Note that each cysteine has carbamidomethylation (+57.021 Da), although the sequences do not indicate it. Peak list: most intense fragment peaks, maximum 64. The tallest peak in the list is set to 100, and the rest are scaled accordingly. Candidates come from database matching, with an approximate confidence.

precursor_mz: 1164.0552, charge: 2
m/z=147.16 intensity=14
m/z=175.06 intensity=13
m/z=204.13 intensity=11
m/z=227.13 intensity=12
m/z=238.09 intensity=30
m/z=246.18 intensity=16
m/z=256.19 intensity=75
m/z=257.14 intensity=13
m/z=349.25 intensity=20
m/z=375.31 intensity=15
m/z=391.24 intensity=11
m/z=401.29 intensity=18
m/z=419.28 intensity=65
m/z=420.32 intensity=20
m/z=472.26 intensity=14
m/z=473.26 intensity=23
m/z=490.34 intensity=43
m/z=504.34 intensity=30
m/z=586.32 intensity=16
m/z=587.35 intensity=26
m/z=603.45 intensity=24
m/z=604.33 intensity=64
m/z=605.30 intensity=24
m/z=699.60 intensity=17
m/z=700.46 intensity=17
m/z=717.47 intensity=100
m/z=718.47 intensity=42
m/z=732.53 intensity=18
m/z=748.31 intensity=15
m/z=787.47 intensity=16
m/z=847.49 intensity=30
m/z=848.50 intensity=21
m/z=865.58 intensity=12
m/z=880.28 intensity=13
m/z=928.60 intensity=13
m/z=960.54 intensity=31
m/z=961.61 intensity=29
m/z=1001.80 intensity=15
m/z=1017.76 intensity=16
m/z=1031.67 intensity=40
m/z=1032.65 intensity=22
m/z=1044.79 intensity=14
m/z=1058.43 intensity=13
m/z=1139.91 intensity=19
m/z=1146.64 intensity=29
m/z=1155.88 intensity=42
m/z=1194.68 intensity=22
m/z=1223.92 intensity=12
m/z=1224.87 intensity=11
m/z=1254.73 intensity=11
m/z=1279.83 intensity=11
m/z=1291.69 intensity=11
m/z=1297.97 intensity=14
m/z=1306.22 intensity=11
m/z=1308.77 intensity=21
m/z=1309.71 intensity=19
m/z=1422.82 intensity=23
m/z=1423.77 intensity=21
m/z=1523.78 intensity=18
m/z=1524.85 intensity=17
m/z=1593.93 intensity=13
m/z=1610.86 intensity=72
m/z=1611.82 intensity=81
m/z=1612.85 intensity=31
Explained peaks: y1 (147.16); y2 (246.18); y3 (375.31); y4 (504.34); y5 (603.45); y6 (732.53); y7 (847.49); y8 (960.54); y9 (1031.67); y10 (1194.68); y11 (1308.77); y12 (1422.82); y13 (1523.78); y14 (1610.86); b2 (256.19); b3 (419.28); b4 (490.34); b5 (604.33); b6 (717.47); y11-17 (1291.69); b3-18 (401.29); b4-18 (472.26); b4-17 (473.26); b5-18 (586.32); b5-17 (587.35); b7-17 (787.47); a3 (391.24); b3 isotope (420.32); b5 isotope (605.30); b6 isotope (718.47); y7 isotope (848.50); y9 isotope (1032.65); y11 isotope (1309.71); y12 isotope (1423.77); y13 isotope (1524.85); y14 isotope (1611.82)
Candidate peptides:
1) (ac)-VNYANISTNNYALDEVEEVK (prob. 75%)

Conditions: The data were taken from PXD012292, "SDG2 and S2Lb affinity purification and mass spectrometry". The specimen is from Arabidopsis thaliana. Sample details: material: seedlings; time: 10 days old. The proteins had been digested by trypsin. What were the spectra measured on? Orbitrap Fusion. The fragment scans are low resolution (about ±0.5 m/z).